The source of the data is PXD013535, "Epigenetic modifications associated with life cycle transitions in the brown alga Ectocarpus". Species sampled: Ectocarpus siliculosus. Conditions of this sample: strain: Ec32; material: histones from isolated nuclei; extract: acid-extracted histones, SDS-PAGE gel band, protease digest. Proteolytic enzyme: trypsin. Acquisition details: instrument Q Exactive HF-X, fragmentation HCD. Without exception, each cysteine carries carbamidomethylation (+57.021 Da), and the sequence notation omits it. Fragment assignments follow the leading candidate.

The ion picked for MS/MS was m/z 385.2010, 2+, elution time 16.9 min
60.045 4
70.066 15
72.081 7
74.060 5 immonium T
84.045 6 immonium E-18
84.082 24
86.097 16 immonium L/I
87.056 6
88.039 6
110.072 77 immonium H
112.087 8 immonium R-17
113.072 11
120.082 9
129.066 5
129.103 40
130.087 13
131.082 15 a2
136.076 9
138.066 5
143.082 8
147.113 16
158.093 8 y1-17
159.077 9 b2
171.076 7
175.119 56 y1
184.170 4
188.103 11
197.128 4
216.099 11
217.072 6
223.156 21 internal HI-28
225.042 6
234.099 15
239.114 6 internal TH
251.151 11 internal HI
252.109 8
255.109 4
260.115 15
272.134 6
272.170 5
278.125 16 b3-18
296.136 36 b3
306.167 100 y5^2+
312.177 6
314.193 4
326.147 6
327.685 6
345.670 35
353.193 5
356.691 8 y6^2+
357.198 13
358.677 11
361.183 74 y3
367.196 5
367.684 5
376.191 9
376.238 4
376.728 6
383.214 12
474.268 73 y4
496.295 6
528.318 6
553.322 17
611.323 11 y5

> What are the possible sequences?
{"GTHIGER": 0.99}

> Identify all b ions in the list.
b2 and b3.

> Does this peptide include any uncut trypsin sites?
None.

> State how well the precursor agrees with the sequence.
We calculate m/z 385.2012, so the error is -0.5 ppm.